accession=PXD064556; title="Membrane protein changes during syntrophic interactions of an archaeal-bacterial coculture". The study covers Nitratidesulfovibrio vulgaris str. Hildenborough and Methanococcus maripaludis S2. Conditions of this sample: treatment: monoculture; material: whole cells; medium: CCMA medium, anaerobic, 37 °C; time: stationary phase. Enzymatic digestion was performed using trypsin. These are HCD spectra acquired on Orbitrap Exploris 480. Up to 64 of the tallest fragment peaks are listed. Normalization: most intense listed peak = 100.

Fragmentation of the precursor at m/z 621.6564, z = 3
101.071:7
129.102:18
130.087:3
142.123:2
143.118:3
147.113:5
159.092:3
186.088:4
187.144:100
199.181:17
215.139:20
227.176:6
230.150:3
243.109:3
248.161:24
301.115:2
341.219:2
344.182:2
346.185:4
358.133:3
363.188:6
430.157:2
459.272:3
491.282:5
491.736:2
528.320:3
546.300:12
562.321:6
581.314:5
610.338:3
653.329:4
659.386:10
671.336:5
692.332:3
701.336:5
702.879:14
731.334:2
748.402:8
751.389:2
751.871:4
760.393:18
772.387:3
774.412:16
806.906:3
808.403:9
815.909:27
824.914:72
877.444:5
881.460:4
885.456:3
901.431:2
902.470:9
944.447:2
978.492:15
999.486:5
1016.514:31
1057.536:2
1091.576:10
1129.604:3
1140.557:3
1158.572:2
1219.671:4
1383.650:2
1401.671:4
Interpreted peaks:
a2 187.144
y14++ 824.914
y14-H2O++ 815.909
y2 248.161
b2 215.139
y13++ 760.393
y1-H2O 129.102
y8 978.492
y12++ 702.879
y9 1091.576
b14++ 808.403
y6 748.402
imm(Q) 101.071
y5 562.321
y3 363.188
y1 147.113
y7 877.444
y4 491.282
y15++ 881.460
internal-GQ 186.088
y10 1219.671
b7 772.387
imm(W) 159.092
y10++ 610.338
y1-NH3 130.087
y2-H2O 230.150
internal-DGQ 301.115
internal-EDGQ 430.157
y13-H2O++ 751.389
b3 344.182
Proposed peptide: TIEDGQKITEWAKDTK 0.99
Calculated monoisotopic mass: 1861.9422 Da
Precursor error: +2.8 ppm
Bonds covered: 14 of 15
From protein: NAD(P)H: rubredoxin oxidoreductase (NPOR) (MMP1259, Q6LXT8)
Protein positions: 131-146
Organism: Methanococcus maripaludis
Measured neutral mass: 1861.947 Da
Order not shown by the fragments: G5-Q6
Further peaks fit a co-eluting peptide: IINQDLSINGR (2+, m/z 621.84): b2 227.176, b3 341.219, y3 346.185, y5 546.300, y6 659.386, y7 774.412, y8 902.470, y9 1016.514, y10 1129.604